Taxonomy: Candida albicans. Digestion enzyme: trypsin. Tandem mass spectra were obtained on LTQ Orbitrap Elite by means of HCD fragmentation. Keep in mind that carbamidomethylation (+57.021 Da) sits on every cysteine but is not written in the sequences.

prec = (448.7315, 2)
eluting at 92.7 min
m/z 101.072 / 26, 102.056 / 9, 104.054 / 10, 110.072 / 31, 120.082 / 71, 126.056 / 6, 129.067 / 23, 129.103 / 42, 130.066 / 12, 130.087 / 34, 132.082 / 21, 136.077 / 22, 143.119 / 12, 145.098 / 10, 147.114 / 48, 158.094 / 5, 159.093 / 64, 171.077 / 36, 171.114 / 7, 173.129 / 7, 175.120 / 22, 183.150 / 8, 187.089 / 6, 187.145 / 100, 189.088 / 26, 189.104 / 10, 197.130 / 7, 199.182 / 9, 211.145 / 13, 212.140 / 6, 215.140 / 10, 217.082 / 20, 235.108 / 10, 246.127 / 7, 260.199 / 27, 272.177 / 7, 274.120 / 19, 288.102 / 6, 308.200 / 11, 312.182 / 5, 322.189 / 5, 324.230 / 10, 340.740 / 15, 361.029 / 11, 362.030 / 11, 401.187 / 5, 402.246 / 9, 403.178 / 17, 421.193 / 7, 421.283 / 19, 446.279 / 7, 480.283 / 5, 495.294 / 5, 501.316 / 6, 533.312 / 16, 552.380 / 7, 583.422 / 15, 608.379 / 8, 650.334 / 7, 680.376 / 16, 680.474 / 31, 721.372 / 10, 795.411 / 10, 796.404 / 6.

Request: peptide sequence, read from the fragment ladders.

The precursor m/z of 448.7315 at charge 2+ translates to a neutral mass of 895.448 Da.

y ions read from the C-terminal end; the starting point is water plus a proton (19.018):
y1 147.114: +128.096 = K
y2 260.199: +113.085 = L/I
y3 446.279: +186.080 = W
y4 533.312: +87.033 = S
y5 680.376: +147.064 = F
y6 795.411: +115.035 = D
The last y ion falls 101.04 short of MH+, which corresponds to T

The peptide in the match is TDFSWLK, at 895.444 Da by calculation. The mass differences alone cannot distinguish L from I.

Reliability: very high
Peak annotations: imm. F at 120.082, y1-H2O+ at 129.103, y1-NH3+ at 130.087, y1+ at 147.114, imm. W at 159.093, a2+ at 189.088, b2+ at 217.082, y2+ at 260.199, internal FSW-H2O at 403.178, internal FSW at 421.193, y3+ at 446.279, y4+ at 533.312, y5+ at 680.376, y6+ at 795.411